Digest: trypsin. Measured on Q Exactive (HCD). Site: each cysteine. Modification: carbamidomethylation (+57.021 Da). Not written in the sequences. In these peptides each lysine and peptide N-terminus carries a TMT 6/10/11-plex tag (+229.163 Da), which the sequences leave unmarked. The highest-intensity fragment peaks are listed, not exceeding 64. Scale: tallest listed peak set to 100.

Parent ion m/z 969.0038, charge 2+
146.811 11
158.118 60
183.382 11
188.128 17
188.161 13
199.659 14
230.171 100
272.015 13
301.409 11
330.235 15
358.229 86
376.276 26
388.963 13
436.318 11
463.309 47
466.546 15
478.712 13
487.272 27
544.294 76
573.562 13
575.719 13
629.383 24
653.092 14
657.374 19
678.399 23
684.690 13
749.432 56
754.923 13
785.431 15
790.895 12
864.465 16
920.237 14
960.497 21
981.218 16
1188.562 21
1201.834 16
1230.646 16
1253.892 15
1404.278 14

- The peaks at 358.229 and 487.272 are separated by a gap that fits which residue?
  Peak-to-peak difference 129.043; matches glutamate (E), residue mass 129.043.

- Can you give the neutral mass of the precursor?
  The calculation (m/z − 1.00728) × 2 returns 1935.993 Da.

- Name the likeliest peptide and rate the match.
  QEGIQNSSDASQSK
Match confidence: 99%

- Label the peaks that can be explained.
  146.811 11 unknown
158.118 60 unknown
183.382 11 unknown
188.128 17 unknown
188.161 13 unknown
199.659 14 unknown
230.171 100 cleaved tag
272.015 13 unknown
301.409 11 unknown
330.235 15 a1
358.229 86 b1
376.276 26 y1
388.963 13 unknown
436.318 11 unknown
463.309 47 y2
466.546 15 unknown
478.712 13 unknown
487.272 27 b2
544.294 76 b3
573.562 13 unknown
575.719 13 unknown
629.383 24 a4
653.092 14 unknown
657.374 19 b4
678.399 23 y4
684.690 13 unknown
749.432 56 y5
754.923 13 unknown
785.431 15 b5
790.895 12 unknown
864.465 16 y6
920.237 14 unknown
960.497 21 prec-NH3++
981.218 16 unknown
1188.562 21 b9
1201.834 16 unknown
1230.646 16 unknown
1253.892 15 unknown
1404.278 14 unknown

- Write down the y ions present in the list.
  y1, y2, y4, y5 and y6.

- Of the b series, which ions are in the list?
  b1, b2, b3, b4, b5 and b9.